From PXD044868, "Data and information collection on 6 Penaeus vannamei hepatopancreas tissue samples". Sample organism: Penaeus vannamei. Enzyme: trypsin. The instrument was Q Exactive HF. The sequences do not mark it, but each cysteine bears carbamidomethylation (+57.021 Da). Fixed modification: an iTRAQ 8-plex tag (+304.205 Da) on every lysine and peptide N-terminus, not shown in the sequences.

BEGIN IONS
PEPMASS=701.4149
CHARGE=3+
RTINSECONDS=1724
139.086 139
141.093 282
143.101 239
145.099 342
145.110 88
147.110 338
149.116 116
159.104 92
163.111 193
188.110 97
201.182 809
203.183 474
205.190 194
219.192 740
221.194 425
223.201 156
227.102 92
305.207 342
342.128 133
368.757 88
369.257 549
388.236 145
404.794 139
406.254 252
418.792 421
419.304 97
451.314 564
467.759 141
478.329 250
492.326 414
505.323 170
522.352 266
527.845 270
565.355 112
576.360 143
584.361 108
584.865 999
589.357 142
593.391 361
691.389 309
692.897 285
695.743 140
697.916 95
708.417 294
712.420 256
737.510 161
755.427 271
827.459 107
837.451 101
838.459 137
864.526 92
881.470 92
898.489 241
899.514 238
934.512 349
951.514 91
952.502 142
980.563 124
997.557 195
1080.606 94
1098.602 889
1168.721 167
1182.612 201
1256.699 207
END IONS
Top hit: KVFANPEDAAK
Confidence in the match: high
Modifications: only the fixed ones | Precursor error: -3.4 ppm | Share of listed intensity explained: 39% | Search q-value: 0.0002 | Taxon: Penaeus vannamei | Measured neutral mass: 2101.223 Da
Interpreted peaks: 584.865: b5^2; 451.314: y1; 369.257: b1^2; 418.792: b2^2; 492.326: b3^2; 593.391: y3; 934.512: y6; 691.389: y4-NH3; 708.417: y4; 755.427: b8^2; 527.845: b4^2; 522.352: y2; 505.323: y2-NH3; 1168.721: b5; 737.510: b1; 576.360: y3-NH3; 467.759: y6^2; 695.743: prec-NH3^3; 342.128: PED internal; 837.451: y5; 697.916: b7^2